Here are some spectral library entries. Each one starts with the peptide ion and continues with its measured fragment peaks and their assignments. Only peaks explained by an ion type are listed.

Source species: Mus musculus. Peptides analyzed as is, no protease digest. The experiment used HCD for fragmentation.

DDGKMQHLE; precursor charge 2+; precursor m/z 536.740
[110.072, 72] "Imm-H"
[130.050, 64] "y1-H2O"
[148.061, 100] "y1"
[203.067, 19] "a2"
[231.062, 24] "b2"
[261.145, 47] "y2"
[397.166, 18] "internal MQH"
[398.204, 31] "y3"
[406.672, 62] "b7++"
[421.714, 46] "y7++"
[463.214, 14] "b8++"
[479.227, 21] "y8++"
[657.304, 34] "y5"
[675.278, 18] "b6"
[812.337, 52] "b7"
Certainty: very strong, 99%

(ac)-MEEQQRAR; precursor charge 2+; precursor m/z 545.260
[102.056, 35] "Imm-E"
[104.054, 27] "Imm-M"
[112.088, 17] "Imm-R-NH3"
[146.064, 78] "a1"
[157.109, 7] "y1-H2O"
[158.093, 13] "y1-NH3"
[174.059, 85] "b1"
[175.119, 100] "y1"
[229.130, 8] "y2-NH3"
[231.098, 12] "internal EE-CO"
[240.098, 13] "internal EQ-H2O"
[241.082, 24] "internal EE-H2O"
[246.157, 39] "y2"
[257.125, 7] "internal QQ"
[258.109, 10] "internal EQ"
[259.093, 32] "internal EE"
[303.102, 38] "b2"
[321.178, 12] "y5-NH3++"
[329.691, 65] "y5++"
[369.141, 12] "internal EEQ-H2O"
[385.208, 9] "y6-H2O++"
[385.231, 30] "y3-NH3"
[387.152, 6] "internal EEQ"
[394.213, 84] "y6++"
[432.144, 15] "b3"
[450.221, 11] "y7-NH3++"
[458.734, 17] "y7++"
[513.291, 40] "y4-NH3"
[536.255, 27] "precursor-H2O++"
[536.745, 20] "precursor-NH3++"
[641.349, 40] "y5-NH3"
[770.392, 38] "y6-NH3"
[844.363, 22] "b6"
[887.405, 12] "a7"
[899.435, 36] "y7-NH3"
[915.401, 18] "b7"
Certainty: very strong, 99%